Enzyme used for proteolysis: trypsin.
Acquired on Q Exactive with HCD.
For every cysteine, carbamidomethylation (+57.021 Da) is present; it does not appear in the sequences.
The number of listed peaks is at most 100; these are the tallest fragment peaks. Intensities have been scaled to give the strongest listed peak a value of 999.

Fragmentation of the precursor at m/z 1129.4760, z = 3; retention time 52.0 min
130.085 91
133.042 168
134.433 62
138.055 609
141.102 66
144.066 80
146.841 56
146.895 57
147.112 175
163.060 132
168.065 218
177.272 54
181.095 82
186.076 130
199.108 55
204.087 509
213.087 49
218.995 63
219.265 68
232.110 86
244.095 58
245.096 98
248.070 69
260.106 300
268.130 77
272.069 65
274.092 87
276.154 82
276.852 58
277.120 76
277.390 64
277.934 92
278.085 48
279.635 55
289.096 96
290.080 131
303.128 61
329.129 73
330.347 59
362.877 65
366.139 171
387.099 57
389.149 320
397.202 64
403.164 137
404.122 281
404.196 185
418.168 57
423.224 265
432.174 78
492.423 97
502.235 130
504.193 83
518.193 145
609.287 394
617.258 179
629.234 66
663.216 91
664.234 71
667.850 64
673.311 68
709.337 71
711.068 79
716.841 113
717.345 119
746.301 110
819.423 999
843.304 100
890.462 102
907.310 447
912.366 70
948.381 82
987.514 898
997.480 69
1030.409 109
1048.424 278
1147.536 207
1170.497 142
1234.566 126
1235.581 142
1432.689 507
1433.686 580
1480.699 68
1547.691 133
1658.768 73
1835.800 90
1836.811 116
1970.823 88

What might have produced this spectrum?
VCELDESNTPM(ox)CVCQDPTSCPAPIGEFEK - 99%

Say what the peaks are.
130.085 is y1-NH3, 133.042 is imm C(cam), 147.112 is y1, 181.095 is TP-H2O internal, 199.108 is TP internal, 213.087 is DP internal, 232.110 is a2, 245.096 is PM(ox) internal, 248.070 is SC internal, 260.106 is b2, 272.069 is CE-H2O internal, 276.154 is y2, 277.120 is EF internal, 289.096 is CQ internal, 290.080 is CE internal, 303.128 is SNT internal, 329.129 is CPA internal, 389.149 is b3, 403.164 is CEL internal, 404.122 is CQD internal, 423.224 is y3, 432.174 is ESNT internal, 502.235 is b4, 504.193 is PM(ox)CV internal, 518.193 is CELD internal, 609.287 is y5, 617.258 is b5, 716.841 is y13^2, 717.345 is y13^2 13C, 746.301 is b6, 819.423 is y7, 890.462 is y8, 987.514 is y9, 1030.409 is b9-H2O, 1048.424 is b9, 1147.536 is y10, 1234.566 is y11, 1432.689 is y13, 1433.686 is y13 13C, 1547.691 is y14, 1835.800 is y16, 1836.811 is y16 13C